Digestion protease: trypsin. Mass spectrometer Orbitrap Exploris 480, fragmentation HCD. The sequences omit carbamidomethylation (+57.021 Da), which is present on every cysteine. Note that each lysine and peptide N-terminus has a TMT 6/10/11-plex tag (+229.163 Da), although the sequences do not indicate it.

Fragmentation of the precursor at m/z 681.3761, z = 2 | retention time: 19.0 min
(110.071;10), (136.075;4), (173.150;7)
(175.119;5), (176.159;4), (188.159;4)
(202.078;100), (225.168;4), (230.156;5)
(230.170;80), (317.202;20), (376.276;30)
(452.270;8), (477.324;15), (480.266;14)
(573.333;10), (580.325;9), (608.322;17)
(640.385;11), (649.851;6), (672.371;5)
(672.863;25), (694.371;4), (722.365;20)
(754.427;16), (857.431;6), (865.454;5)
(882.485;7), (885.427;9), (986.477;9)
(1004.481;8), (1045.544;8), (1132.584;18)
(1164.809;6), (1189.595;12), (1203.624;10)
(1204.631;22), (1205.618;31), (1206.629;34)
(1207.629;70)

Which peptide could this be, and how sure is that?
SYQNYTK
Conf.: 0.99

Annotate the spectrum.
230.170 is tag ion, 376.276 is y1, 672.863 is parent-NH3²⁺, 722.365 is b4, 317.202 is b1, 608.322 is b3, 754.427 is y4, 477.324 is y2, 480.266 is b2, 640.385 is y3, 885.427 is b5, 986.477 is b6, 580.325 is a3, 452.270 is a2, 1045.544 is y6, 882.485 is y5, 857.431 is a5, 865.454 is y5-NH3, 672.371 is parent-H2O²⁺, 136.075 is Y immonium, 694.371 is a4